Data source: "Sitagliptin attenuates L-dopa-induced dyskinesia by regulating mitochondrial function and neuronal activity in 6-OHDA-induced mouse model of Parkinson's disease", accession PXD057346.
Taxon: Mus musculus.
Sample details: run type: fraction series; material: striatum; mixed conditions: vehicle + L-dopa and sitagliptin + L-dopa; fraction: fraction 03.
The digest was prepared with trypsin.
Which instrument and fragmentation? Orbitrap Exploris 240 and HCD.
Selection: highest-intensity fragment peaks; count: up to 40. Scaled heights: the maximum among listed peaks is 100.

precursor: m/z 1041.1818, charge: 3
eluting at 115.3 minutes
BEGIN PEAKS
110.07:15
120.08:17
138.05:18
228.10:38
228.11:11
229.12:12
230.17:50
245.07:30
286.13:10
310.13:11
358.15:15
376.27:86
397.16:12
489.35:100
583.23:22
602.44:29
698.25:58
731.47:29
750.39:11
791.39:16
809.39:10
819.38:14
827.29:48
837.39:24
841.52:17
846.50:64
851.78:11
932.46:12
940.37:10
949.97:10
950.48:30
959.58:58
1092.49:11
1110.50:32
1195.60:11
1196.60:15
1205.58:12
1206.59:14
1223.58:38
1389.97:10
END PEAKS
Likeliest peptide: EAGLDITHIC(cam)LPPDSGEDEIIDEILK(tmt) (confidence 90%)
Modifications: carbamidomethylation on C10 and a TMT 6/10/11-plex tag on K26
Elemental formula: C133[13C]4H222N31[15N]O48S
Share of listed intensity explained: 73%
From protein: Monofunctional C1-tetrahydrofolate synthase, mitochondrial (Mthfd1l, Q3V3R1)
Protein positions: 120-145
Species: Mus musculus
Measured neutral mass: 3120.524 Da
Residues the ladder does not order: E1-H8, P12-I20
What each peak is:
376.27,y1
489.35,y2
602.44,y3
731.47,y4
846.50,y5
959.58,y6
949.97,y15 2+
837.39,b8
950.48,b9
1110.50,b10
1223.58,b11
819.38,b8-H2O
932.46,b9-H2O
1092.49,b10-H2O
1205.58,b11-H2O
1195.60,a11
229.12,internal-LD
245.07,internal-ED
286.13,internal-GLD
310.13,internal-PPD
358.15,internal-DEI
397.16,internal-PPDS
583.23,internal-PPDSGE
110.07,H immonium
230.17,intact tag
1196.60,a11 isotope
1206.59,b11-H2O isotope